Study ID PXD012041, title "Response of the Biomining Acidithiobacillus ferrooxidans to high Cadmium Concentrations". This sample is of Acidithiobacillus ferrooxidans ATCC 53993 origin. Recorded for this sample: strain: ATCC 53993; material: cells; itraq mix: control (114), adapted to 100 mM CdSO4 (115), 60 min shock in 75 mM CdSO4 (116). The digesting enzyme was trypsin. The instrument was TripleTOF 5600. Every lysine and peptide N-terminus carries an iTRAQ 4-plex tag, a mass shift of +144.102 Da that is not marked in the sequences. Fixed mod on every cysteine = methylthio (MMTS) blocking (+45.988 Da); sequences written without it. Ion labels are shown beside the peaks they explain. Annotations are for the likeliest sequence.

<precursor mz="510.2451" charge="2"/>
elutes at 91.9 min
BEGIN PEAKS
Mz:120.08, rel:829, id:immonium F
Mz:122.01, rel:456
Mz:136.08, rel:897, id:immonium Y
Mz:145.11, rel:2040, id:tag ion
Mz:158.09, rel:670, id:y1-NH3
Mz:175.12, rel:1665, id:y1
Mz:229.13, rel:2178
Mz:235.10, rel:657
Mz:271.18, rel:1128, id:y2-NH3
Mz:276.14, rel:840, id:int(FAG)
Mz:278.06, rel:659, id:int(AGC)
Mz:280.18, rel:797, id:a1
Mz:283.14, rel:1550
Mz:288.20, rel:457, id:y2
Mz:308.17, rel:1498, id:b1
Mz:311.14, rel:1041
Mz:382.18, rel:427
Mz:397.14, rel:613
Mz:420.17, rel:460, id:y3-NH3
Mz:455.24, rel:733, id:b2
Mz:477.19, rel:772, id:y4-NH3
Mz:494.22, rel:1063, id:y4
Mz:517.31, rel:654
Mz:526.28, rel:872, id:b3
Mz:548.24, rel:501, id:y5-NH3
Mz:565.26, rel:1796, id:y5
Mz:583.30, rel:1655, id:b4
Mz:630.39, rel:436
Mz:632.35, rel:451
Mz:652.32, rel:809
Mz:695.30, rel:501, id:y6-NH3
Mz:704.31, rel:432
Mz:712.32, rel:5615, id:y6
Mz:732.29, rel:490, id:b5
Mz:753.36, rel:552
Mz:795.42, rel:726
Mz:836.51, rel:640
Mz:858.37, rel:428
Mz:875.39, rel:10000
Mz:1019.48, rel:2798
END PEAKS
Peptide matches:
- YFAGCLR, probability 0.99
Calculated mass: 1018.4850 Da; Mass error: -9.2 ppm; Matched intensity: 51%; Cleavages seen: 6 of 6; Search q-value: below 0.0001; Protein match: Aldehyde dehydrogenase (DN052_15155, A0A2W1KBF7); Location: 127-133; Protein's organism: Acidithiobacillus ferrooxidans; Neutral mass: 1018.476 Da